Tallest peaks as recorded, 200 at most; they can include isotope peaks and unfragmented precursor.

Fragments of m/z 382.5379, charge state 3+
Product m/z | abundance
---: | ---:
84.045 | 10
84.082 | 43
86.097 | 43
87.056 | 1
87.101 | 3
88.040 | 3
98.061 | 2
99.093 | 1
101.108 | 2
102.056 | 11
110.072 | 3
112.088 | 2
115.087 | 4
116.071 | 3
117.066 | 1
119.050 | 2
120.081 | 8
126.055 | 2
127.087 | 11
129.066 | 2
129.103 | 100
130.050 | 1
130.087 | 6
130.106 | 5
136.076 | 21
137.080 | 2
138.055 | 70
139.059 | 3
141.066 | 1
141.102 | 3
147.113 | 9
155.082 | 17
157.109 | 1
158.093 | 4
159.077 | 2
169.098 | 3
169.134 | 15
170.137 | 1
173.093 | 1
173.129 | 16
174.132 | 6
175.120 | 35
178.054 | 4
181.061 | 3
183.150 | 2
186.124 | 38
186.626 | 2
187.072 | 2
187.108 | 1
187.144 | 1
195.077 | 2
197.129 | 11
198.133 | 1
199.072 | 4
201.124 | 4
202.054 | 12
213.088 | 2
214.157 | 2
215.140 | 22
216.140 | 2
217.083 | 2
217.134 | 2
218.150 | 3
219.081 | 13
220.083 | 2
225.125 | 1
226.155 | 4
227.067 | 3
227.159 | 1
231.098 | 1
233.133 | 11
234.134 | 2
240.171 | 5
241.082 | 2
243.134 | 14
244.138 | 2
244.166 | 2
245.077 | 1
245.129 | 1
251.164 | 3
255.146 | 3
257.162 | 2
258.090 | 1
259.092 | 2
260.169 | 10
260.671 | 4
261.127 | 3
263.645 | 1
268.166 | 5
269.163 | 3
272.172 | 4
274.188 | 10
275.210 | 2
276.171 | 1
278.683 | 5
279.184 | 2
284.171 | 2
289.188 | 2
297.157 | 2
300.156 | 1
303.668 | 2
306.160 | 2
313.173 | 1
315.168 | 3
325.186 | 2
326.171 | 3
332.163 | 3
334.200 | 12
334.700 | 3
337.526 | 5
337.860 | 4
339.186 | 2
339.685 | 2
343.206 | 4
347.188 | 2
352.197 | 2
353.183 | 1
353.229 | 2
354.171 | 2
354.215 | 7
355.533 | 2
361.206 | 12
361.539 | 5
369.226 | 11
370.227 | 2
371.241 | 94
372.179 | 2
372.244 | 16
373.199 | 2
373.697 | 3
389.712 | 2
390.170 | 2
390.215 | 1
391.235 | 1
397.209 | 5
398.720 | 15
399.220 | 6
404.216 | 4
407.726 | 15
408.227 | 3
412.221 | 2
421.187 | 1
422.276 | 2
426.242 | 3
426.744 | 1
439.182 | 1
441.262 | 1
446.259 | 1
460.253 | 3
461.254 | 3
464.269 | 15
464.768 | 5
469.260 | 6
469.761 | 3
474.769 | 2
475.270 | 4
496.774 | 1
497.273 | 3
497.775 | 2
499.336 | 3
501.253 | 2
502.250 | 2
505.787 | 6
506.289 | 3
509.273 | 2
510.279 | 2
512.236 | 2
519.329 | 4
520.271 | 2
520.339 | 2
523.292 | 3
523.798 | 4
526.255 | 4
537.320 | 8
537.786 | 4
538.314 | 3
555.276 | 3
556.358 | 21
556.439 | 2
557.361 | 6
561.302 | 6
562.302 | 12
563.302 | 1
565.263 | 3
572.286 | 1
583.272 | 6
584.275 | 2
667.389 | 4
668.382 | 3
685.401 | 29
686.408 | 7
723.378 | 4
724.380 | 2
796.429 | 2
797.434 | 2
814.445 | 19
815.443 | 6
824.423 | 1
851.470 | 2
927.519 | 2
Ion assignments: y1+ +R 175.120; y2+ +V 274.188; y3+ +P 371.241; y3++ 186.124; y4+ +K 499.336; y5+ +G 556.358; y5++ 278.683; y6+ +E 685.401; y6++ 343.206; y7+ +E 814.445; y7++ 407.726; y8++ +L 464.269; y9++ +M[Oxidation] 537.786; b2+ +AM[Oxidation] 219.081; b3+ +L 332.163; y1-H2O+ 157.109; y1-NH3+ 158.093; y2-NH3+ 257.162; y3-H2O+ 353.229; y3-NH3+ 354.215; y6-H2O+ 667.389; y6-H2O++ 334.200; y7-H2O+ 796.429; y7-H2O++ 398.720; y9-CH4SO++ 505.787; b2-CH4SO+ 155.082; b3-CH4SO+ 268.166; b4-CH4SO+ 397.209; b5-CH4SO+ 526.255; b6-CH4SO+ 583.272; precursor-CH4SO+++ 361.206; internal-EGK-H2O 297.157; internal-EGK 315.168; internal-LEE 372.179; internal-M[Oxidation]LE 390.170; internal-EGKP 412.221; imm E-H2O 84.045; imm K-NH3 84.082; imm L/I 86.097; imm K 101.108; imm E 102.056; imm R-NH3 112.088; imm L/I isotope 87.101; y3++ isotope 186.626; b2+ isotope 220.083; y5++ isotope 279.184; y6-H2O++ isotope 334.700; precursor-CH4SO+++ isotope 361.539; y3+ isotope 372.244; y7-H2O++ isotope 399.220; y7++ isotope 408.227; y8++ isotope 464.768; y9-CH4SO++ isotope 506.289; y5+ isotope 557.361; b6-CH4SO+ isotope 584.275; y6+ isotope 686.408; y7-H2O+ isotope 797.434; y7+ isotope 815.443
Proposed peptides:
- AM[Oxidation]LEEGKPVR (almost certain, 99%)
Molecular formula: C48H84N14O16S
Calculated monoisotopic mass: 1144.5910 Da
Matched intensity: 48%
Backbone bonds with an ion: 9 of 9
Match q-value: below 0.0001
Protein match: Obg-like ATPase 1 (FUG_LOCUS452761, A0A2H3GIU2)
Species: Gibberella zeae
Observed mass: 1144.592 Da

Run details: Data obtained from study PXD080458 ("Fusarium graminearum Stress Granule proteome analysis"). Origin (species): Fusarium graminearum. Conditions of this sample: extract: stress granule-enriched fraction. Digestion: trypsin. MS/MS acquired on Q Exactive.